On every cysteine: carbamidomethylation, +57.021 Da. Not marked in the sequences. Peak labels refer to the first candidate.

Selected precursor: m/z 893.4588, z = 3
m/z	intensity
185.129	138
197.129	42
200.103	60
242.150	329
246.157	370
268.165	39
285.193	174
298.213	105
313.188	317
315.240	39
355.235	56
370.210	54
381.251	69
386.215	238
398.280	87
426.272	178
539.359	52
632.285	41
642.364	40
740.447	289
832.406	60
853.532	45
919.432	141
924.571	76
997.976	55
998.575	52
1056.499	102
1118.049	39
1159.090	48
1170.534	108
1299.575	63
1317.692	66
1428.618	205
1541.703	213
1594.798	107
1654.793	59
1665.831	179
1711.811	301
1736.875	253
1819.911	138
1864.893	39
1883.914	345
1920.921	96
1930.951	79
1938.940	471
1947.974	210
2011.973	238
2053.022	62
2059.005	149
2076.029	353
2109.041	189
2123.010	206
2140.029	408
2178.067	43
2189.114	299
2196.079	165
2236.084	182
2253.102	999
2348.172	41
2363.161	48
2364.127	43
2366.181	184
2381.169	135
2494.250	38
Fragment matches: [(246.157, "y2 +AR"), (642.364, "y6"), (998.575, "y9 +ISR"), (1317.692, "y12 +GFD"), (1594.798, "y14 +NY"), (1665.831, "y15 +A"), (1736.875, "y16 +A"), (1883.914, "y17 +M[Oxidation]"), (2011.973, "y18 +Q"), (2140.029, "y19 +Q"), (2253.102, "y20 +I"), (2381.169, "y21 +Q"), (2494.250, "y22 +L"), (185.129, "b2 +AL"), (298.213, "b3 +L"), (426.272, "b4 +Q"), (539.359, "b5 +I"), (1819.911, "y17-CH4SO"), (1947.974, "y18-CH4SO"), (997.976, "y18-NH3²⁺"), (2076.029, "y19-CH4SO"), (2123.010, "y19-NH3"), (2189.114, "y20-CH4SO"), (2236.084, "y20-NH3"), (1118.049, "y20-H2O²⁺"), (2363.161, "y21-H2O"), (2364.127, "y21-NH3"), (398.280, "a4"), (242.150, "internal-LQ"), (355.235, "internal-LLQ"), (370.210, "internal-QIQ")]
Peptide candidates:
1) ALLQIQQM[Oxidation]AANYGFDISRPAIDAR, probability 99%
Modified residues: oxidation on M8
Formula: C117H188N34O36S
Cleavages seen: 13 of 23
Protein's organism: Enterobacter cloacae
Neutral mass: 2677.355 Da

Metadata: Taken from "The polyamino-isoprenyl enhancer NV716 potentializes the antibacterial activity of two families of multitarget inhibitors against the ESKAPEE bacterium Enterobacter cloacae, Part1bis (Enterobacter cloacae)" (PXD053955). Sample source (organism): Enterobacter cloacae. Sample conditions: strain: ATCC 23355; material: cell lysate; extract: streptavidin enrichment of click-labelled proteins. enzyme=trypsin. Measurements were performed with Q Exactive Plus as the instrument. Fragment peaks have been charge-reduced to 1+ wherever their charge could be determined.